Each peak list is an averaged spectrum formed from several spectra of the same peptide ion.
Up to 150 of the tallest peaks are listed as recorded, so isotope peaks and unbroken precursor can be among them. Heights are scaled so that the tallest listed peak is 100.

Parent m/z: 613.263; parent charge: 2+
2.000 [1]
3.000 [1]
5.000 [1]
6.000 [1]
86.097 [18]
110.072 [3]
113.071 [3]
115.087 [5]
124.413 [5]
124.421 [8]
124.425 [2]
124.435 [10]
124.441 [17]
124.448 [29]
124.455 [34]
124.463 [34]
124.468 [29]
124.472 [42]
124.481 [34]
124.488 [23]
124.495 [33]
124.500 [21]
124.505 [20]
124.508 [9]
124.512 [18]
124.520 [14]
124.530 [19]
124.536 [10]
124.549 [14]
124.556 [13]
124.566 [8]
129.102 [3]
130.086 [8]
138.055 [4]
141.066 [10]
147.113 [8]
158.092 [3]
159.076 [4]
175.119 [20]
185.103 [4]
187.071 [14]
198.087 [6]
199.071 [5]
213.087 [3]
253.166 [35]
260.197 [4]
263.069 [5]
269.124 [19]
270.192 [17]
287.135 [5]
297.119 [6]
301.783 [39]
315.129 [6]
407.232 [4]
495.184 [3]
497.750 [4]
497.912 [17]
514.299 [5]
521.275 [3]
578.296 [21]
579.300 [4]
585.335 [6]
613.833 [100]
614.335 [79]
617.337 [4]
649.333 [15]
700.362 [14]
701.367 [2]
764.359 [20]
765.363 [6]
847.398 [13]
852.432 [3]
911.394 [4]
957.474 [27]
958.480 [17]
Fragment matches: y1 at 147.113 | y2 at 260.197 | y3 at 407.232 | y4 at 521.275 | y5 at 578.296 | y6 at 649.333 | y7 at 764.359 | y8 at 911.394 | b2 at 187.071 | b4 at 315.129 | y1-H2O at 129.102 | y1-NH3 at 130.086 | y5-CH4SO at 514.299 | y6-CH4SO at 585.335 | y7-CH4SO at 700.362 | y8-CH4SO at 847.398 | b4-H2O at 297.119 | a2 at 159.076 | a4 at 287.135 | imm L/I at 86.097 | y5 iso1 at 579.300 | y7-CH4SO iso1 at 701.367 | y7 iso1 at 765.363
Rank 1: ADGAM[Oxidation]DAGNM[Oxidation]LK [very strong, 99%]
PTMs: oxidation on M5 and oxidation on M10; Elemental formula: C47H80N14O20S2; Calculated monoisotopic mass: 1224.5115 Da; Protein: Chaperone protein ClpB (clpB, P63284); Location: 289-300; Protein's organism: Escherichia coli; Residues whose order the peaks leave open: A1-D2, G3-A4

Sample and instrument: The sample was obtained from Escherichia coli. The fragments were produced by HCD.